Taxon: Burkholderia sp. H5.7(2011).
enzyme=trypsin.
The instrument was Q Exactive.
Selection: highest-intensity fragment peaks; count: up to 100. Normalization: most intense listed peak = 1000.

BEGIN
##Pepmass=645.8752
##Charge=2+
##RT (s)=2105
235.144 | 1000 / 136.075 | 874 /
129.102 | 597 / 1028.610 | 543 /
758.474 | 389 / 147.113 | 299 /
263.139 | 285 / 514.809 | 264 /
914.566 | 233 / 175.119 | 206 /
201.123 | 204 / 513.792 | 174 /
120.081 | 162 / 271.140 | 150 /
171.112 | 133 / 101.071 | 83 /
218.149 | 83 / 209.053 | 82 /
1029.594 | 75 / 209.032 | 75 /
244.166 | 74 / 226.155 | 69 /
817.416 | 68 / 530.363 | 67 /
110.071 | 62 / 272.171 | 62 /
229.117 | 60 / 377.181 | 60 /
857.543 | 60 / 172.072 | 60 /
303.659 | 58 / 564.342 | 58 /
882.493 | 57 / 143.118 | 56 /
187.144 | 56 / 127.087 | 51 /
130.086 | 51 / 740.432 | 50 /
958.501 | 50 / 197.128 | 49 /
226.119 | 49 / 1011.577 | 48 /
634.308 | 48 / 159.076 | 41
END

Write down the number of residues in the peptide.
The peptide has 12 residues.

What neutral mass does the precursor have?
(m/z − 1.00728) × 2 = 1289.736 Da.

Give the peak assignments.
mz,ion
147.113,y1 +K
218.149,y2 +A
530.363,y5 +KLA
758.474,y7 +LD
857.543,y8 +V
914.566,y9 +G
1028.610,y10 +N
514.809,y10^2
564.342,y11^2 +V
263.139,b2 +YV
377.181,b3 +N
129.102,y1-18
130.086,y1-17
201.123,y2-17
1011.577,y10-17
235.144,a2
172.072,internal-NG
229.117,internal-LD
271.140,internal-VNG
136.075,immonium Y

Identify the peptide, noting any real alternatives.
- YVNGVLDKLAAK - confident, 99%